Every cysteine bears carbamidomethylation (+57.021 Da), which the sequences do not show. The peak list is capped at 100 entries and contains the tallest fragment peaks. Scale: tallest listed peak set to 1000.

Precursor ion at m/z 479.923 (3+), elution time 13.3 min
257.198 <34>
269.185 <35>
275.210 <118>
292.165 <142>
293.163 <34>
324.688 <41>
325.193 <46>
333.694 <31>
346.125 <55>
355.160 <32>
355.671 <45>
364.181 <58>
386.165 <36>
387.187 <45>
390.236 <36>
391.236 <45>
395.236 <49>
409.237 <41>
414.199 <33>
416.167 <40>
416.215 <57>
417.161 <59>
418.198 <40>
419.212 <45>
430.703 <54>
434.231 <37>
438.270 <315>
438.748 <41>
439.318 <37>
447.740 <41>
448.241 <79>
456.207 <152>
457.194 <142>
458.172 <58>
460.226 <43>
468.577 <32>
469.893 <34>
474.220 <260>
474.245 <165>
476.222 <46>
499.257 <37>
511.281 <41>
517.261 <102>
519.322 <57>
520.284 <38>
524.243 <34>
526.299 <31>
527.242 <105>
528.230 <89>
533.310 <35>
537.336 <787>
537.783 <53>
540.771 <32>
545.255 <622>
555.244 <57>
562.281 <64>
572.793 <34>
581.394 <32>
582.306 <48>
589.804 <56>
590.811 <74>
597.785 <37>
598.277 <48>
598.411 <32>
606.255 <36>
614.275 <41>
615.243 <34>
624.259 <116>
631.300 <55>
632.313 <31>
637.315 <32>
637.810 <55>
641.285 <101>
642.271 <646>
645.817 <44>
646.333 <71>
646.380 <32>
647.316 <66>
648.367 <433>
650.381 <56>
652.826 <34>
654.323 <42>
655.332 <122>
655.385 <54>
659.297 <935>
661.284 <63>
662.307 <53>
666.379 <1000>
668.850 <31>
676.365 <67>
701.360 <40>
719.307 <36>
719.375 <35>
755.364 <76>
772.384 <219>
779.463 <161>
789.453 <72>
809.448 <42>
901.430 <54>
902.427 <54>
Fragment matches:
275.210: y2+
438.270: y3+
537.336: y4+
666.379: y5+
333.694: y5++
779.463: y6+
390.236: y6++
526.299: y9++
590.811: y10++
655.332: y11++
387.187: b3+
474.220: b4+
545.255: b5+
659.297: b6+
772.384: b7+
901.430: b8+
646.333: b11++
257.198: y2-H2O+
648.367: y5-H2O+
324.688: y5-H2O++
438.748: y7-NH3++
582.306: y10-NH3++
456.207: b4-H2O+
457.194: b4-NH3+
527.242: b5-H2O+
528.230: b5-NH3+
641.285: b6-H2O+
642.271: b6-NH3+
755.364: b7-NH3+
637.315: b11-H2O++
637.810: b11-NH3++
517.261: a5+
631.300: a6+
474.245: parent-NH3+++
292.165: internal-YK
346.125: internal-EES
391.236: internal-VYK
417.161: internal-EESA
902.427: b8+ M+1
Interpretation: KEESANIEVYKK [99%]
Modified residues: none | Molecular formula: C63H104N16O22 | Theoretical neutral mass: 1436.7511 Da | Share of listed intensity explained: 73% | Cleavages seen: 11 of 11 | Observed mass: 1436.747 Da | Order taken from the database: none

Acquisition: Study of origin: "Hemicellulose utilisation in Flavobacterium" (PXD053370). Species of origin: Flavobacterium sp. F52. Sample details: strain: DSM2064 (UW101); material: whole cells; medium: minimal A medium with glucose. The proteins underwent trypsin digestion. The instrument used was Orbitrap Fusion.